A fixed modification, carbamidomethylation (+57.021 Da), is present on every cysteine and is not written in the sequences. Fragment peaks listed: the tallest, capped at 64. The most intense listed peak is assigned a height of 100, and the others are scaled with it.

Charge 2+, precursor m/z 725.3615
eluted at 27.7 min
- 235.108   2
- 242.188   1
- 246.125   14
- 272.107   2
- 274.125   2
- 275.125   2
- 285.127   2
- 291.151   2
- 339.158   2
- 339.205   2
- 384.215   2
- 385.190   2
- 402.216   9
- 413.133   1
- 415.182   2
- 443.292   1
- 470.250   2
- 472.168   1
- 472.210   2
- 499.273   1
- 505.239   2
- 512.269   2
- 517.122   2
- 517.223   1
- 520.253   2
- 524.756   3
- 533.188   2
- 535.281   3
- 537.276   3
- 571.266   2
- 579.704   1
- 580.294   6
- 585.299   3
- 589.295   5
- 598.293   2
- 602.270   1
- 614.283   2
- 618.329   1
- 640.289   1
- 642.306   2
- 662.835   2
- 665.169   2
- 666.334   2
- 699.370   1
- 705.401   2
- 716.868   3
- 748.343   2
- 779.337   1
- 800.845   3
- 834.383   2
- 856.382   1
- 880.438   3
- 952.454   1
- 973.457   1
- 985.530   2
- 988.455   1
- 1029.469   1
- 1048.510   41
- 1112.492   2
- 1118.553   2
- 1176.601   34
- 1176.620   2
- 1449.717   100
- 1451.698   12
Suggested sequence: CLKPADVEQFSR
Estimated probability: 0.90
Formula: C62H100N18O20S
Error: +0.2 ppm
Backbone bonds with an ion: 5 of 11
Protein: DUF3617 domain-containing protein (CCNA_00698, A0A0H3C5D3)
Location: 71-82
Precursor neutral mass: 1448.708 Da
Residues the ladder does not order: C1-L2, A5-V7, Q9-R12
Fragment matches: prec+ 1449.72, y_9+ 1048.51, y_10+ 1176.60, a_2+ 246.13, b_3+ 402.22, y_10-NH3++ 580.29, y_4+ 537.28, y_9++ 524.76, b_3-NH3+ 385.19, b_2+ 274.13, y_5+ 666.33, y_4-NH3+ 520.25, int ADVE 415.18, b_4+ 499.27

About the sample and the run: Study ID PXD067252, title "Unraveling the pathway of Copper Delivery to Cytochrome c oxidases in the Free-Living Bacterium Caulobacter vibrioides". The sample was obtained from Caulobacter vibrioides NA1000. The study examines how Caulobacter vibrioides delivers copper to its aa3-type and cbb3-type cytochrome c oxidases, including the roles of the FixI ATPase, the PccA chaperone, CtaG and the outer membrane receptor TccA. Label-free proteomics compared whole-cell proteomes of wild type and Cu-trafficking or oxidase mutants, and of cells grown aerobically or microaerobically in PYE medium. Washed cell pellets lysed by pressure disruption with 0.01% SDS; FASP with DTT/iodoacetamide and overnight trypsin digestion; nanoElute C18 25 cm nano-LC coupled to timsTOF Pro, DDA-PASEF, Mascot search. The sample: strain: NA1000; material: whole cells. Digestion enzyme: trypsin. MS/MS acquired on timsTOF Pro.